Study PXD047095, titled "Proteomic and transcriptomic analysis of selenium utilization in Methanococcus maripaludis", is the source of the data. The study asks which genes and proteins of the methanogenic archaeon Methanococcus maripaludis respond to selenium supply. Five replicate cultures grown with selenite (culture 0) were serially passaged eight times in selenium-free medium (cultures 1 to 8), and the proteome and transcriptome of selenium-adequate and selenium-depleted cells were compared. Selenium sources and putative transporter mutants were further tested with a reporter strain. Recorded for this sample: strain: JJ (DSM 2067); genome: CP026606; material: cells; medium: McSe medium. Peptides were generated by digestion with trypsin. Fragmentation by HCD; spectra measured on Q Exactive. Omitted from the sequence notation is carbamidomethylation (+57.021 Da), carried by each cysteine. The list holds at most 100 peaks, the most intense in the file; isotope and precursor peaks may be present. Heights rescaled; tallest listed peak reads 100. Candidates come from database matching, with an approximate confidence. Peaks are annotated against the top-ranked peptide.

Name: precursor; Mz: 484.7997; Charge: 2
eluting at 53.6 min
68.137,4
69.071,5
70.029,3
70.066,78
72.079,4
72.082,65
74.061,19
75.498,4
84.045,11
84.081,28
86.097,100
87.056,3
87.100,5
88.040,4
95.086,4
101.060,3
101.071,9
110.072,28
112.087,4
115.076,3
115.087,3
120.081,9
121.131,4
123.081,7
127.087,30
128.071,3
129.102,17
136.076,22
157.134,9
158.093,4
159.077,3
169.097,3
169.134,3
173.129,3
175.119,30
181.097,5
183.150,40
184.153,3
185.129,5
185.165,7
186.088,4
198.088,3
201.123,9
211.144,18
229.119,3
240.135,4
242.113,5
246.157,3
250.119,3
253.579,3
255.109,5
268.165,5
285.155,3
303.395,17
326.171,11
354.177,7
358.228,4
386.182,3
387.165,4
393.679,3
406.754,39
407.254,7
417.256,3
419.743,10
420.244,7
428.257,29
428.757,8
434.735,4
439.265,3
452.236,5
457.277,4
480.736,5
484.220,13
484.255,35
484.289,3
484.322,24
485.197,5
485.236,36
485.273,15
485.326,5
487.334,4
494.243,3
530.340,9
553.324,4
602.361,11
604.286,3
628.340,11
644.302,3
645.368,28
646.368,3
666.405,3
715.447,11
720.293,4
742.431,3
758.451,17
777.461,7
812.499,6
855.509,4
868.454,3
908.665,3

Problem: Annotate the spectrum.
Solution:
- y(1), 175.119
- y(2), 246.157
- y(3), 417.256
- y(4), 530.340
- y(5), 645.368
- y(6), 758.451
- y(7), 855.509
- y(7)^2, 428.257
- b(2), 211.144
- y(1)-17, 158.093
- y(5)-17, 628.340
- y(7)-17^2, 419.743
- b(7)-17, 777.461
- a(2), 183.150
- int(PLD), 326.171
- Imm-P, 70.066
- Imm-L/I, 86.097
- Imm-D, 88.040
- Imm-R-17, 112.087
- Imm-L/I 13C, 87.100
- a(2) 13C, 184.153
- y(7)-17^2 13C, 420.244
- y(7)^2 13C, 428.757
- y(5) 13C, 646.368

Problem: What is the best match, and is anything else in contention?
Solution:
1. IPLDIK[+43.0058]AR - 0.90

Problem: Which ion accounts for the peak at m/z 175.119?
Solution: Assignment for m/z 175.119: y(1), i.e. the last residue (R), charge 1+.

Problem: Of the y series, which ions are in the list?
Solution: y1, y2, y3, y4, y5, y6 and y7.

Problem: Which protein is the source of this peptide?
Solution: Iron-sulfur cluster carrier protein (MMP0704, Q6LZC5), residues 248 to 255.

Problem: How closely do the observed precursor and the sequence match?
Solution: The mass error is +3.5 ppm, as the calculated m/z is 484.7980.